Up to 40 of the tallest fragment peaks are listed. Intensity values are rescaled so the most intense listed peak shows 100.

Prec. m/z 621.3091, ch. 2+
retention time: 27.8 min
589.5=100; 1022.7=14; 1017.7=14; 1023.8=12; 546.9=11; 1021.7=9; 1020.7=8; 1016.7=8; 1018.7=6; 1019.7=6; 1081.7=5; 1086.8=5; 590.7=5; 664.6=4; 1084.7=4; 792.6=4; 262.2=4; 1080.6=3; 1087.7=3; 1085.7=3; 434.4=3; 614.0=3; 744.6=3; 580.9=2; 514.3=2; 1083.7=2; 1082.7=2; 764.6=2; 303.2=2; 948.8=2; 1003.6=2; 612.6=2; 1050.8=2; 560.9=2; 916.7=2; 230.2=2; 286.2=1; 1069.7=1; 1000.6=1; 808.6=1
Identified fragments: 303.2 = y2 +QR; 434.4 = b1 +[TMTpro]-E; 664.6 = b3 +TE; 792.6 = b4 +Q; 764.6 = a4
Match: [TMTpro]-ETEQM[Oxidation]QR
How sure: 90%
Mods: a TMTpro tag on the N-terminus and oxidation on M5; Error: -0.5 ppm; Intensity explained: 6%; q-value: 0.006; Taxon: Mus musculus; Observed mass: 1240.604 Da; Residues the ladder does not order: T2-E3, Q6-R7

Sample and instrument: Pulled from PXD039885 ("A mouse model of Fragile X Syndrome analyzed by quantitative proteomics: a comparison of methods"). Species: Mus musculus. Conditions of this sample: material: cerebellum; tmt mix: wild type and Fmr1 knockout. Digestion of the proteins employed trypsin. MS instrument: Orbitrap Eclipse | fragmentation: HCD. Fragment masses are of low resolution, good to about 0.5 m/z.